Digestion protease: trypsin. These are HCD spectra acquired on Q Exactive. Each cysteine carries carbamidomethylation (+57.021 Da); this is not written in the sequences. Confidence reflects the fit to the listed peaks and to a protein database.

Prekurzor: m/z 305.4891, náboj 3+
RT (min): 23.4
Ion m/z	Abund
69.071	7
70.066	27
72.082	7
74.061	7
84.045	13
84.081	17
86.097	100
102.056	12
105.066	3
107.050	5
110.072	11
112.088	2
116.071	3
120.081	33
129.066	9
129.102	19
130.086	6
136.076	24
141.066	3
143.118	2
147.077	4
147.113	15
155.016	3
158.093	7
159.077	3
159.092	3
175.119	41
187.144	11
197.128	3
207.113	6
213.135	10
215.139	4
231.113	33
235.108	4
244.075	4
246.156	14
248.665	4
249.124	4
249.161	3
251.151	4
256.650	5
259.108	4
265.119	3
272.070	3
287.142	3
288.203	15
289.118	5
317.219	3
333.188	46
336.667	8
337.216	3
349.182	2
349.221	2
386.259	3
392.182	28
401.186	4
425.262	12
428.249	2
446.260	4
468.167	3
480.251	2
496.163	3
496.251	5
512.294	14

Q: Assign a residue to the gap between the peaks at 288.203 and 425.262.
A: It works out to 137.059, which fits histidine (H) (residue mass 137.059).

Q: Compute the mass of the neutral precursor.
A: The expression (m/z − 1.00728) × 3 evaluates to 913.445 Da.

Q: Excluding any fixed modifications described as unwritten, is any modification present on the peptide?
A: No.

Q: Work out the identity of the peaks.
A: y1 = 175.119, y2 = 288.203, y3 = 425.262, y3^2 = 213.135, y4 = 512.294, y4^2 = 256.650, y5^2 = 336.667, y6^2 = 401.186, y1-NH3 = 158.093, y6-H2O^2 = 392.182, a2 = 215.139, imm. E-H2O = 84.045, imm. L/I = 86.097, imm. E = 102.056, imm. H = 110.072, imm. R-NH3 = 112.088

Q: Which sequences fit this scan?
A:
- IECSHIR (99%)

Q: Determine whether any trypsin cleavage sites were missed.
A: No missed cleavages.

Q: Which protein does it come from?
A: Nucleolar protein 16 (Nop16, Q9CPT5), residues 34 to 40.